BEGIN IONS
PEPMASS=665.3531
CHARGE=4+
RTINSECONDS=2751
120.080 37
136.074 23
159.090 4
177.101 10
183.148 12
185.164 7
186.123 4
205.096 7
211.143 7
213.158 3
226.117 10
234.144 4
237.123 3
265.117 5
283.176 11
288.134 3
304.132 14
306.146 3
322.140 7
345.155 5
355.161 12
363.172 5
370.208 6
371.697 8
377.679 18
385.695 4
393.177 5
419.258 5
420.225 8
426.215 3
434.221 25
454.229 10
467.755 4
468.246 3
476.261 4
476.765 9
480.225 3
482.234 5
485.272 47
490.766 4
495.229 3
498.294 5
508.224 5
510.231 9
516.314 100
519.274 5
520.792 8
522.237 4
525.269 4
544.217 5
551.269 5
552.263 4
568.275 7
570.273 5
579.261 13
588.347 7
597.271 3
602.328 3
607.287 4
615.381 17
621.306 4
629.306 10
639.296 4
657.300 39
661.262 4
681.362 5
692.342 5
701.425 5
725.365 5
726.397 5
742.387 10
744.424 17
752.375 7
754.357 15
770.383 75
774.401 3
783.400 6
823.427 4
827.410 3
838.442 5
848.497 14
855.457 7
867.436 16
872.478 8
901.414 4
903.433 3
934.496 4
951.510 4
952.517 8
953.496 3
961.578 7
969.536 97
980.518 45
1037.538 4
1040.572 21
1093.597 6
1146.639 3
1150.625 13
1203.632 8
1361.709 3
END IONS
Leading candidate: LSDGHFIPILGFGTYAPQEVPK(cam)SK
Assignment confidence: 0.80
Competing matches: LSDGHFIPILGFGTYAPQEVPKSK(cam) [0.05]
Same sequence; the site is what is uncertain.
Protein: Estradiol 17 beta-dehydrogenase 5 (Akr1c6, P70694) | Protein positions: 10-33 | Protein's organism: Mus musculus | Neutral mass: 2657.383 Da
Fragment ions, assuming the first:
imm(F)	120.080
imm(Y)	136.074
internal GF-CO	177.101
internal IP-CO	183.148
internal GF	205.096
internal IP	211.143
internal PQ	226.117
y2	234.144
internal TY-CO	237.123
internal TY	265.117
internal PK(cam)	283.176
internal FGT-H2O	288.134
internal FGT	306.146
internal GTY	322.140
b4-H2O	355.161
internal PK(cam)S	370.208
b7++	385.695
internal GTYA	393.177
y3	419.258
b8++	434.221
internal PQEV	454.229
a5	482.234
y8++	485.272
b9++	490.766
b5	510.231
y4	516.314
y9++	520.792
y5	615.381
a6	629.306
b6	657.300
y12++	681.362
a7	742.387
y6	744.424
b7-H2O	752.375
b7	770.383
y14-H2O++	774.401
y14++	783.400
y7-NH3	855.457
b8	867.436
y7	872.478
y8-NH3	952.517
y8	969.536
b9	980.518
y9	1040.572
b10	1093.597
b11	1150.625
y10	1203.632
y12	1361.709

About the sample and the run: organism=Mus musculus. The study asks how amino acids regulate ammonia removal and shows that SIRT4 removes lysine carbamylation from ornithine transcarbamylase (OTC K307) to inactivate it. These two runs are carbamyl-lysine-enriched peptide analyses of mouse liver, used to screen for carbamylated proteins. Sample details: material: liver; extract: carbamyl-lysine peptide immunoenrichment. Digestion protease: trypsin. The measurements used Orbitrap Fusion Lumos as the mass spectrometer and HCD for fragmentation.